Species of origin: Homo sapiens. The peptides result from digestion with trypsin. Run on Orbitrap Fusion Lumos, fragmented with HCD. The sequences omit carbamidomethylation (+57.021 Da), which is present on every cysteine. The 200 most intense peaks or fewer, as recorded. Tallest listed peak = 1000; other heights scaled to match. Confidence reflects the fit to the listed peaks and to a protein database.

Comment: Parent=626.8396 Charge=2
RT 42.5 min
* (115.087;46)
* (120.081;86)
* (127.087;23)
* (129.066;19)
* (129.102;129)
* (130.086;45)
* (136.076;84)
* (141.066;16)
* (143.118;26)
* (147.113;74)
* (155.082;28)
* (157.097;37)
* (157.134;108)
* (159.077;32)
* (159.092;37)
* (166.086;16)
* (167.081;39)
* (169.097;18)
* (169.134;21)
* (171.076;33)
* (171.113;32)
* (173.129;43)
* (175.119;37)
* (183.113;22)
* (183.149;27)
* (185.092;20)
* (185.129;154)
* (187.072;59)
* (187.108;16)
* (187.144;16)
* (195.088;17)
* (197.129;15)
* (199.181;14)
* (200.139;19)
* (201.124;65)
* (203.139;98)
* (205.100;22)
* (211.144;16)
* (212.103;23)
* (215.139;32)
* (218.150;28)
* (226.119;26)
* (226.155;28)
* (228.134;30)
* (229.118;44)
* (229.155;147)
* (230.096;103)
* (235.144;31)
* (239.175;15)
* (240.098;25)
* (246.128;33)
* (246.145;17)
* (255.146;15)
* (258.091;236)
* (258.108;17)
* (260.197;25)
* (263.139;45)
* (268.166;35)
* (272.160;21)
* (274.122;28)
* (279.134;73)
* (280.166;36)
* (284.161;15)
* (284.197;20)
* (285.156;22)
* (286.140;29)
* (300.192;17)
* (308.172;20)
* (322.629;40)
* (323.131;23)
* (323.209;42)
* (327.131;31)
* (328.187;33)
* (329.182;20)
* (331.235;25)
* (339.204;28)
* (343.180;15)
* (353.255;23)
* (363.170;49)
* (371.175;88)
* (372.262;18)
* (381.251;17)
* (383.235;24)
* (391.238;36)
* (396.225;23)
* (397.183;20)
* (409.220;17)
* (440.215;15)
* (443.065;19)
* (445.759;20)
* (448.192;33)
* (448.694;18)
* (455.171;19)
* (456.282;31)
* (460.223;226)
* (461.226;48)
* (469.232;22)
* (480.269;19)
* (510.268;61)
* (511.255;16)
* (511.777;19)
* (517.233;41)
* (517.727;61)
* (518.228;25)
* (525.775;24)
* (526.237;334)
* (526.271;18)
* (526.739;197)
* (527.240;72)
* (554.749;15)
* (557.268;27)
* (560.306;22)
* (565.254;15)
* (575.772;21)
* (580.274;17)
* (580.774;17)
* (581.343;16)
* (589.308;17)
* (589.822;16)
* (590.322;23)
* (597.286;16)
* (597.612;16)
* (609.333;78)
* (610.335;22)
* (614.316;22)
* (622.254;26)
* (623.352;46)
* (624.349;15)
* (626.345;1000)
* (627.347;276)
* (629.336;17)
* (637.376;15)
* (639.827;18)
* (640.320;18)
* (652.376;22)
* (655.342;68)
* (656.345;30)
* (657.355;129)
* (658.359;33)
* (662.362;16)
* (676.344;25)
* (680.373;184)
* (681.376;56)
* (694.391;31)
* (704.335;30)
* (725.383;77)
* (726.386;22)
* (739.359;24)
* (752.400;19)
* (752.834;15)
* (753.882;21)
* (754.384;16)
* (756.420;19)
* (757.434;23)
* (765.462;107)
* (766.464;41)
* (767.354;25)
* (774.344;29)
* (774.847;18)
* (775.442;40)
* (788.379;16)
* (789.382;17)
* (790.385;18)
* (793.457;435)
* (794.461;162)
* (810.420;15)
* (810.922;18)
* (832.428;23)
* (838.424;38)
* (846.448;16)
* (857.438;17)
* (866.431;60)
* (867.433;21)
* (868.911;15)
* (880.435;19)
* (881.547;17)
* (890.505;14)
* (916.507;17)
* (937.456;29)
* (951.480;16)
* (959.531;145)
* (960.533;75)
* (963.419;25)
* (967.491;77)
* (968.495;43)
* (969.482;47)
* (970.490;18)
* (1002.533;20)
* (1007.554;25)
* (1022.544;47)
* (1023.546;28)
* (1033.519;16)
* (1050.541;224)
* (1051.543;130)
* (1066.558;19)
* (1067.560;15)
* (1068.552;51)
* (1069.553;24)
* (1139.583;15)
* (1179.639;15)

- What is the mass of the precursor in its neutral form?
  Mass (neutral) 1251.665 Da, computed as (m/z − 1.00728) × 2.

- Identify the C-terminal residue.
  It is alanine (A).

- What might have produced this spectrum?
  LAVTTHGLPCLA, almost certain

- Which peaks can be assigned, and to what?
  y2+	203.139
y3+	363.170
y4+	460.223
y9+	969.482
y10+	1068.552
y11+	1139.583
b2+	185.129
b3+	284.197
b6+	623.352
b7+	680.373
b8+	793.457
b9+	890.505
b9++	445.759
b10+	1050.541
b10++	525.775
y9-H2O+	951.480
b7-H2O+	662.362
b8-H2O+	775.442
a2+	157.134
a7+	652.376
a8+	765.462
a10+	1022.544
internal GLP	268.166
internal AVT	272.160
internal HGL	308.172
internal LPC	371.175
internal TTHG	397.183
internal THGL	409.220
y4+ isotope	461.226
b6+ isotope	624.349
b7+ isotope	681.376
a8+ isotope	766.464
b8+ isotope	794.461
y9+ isotope	970.490
a10+ isotope	1023.546
b10+ isotope	1051.543
y10+ isotope	1069.553

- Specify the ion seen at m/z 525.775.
  Identity of m/z 525.775: b10++ - the first 10 residues (LAVTTHGLPC), charge 2+.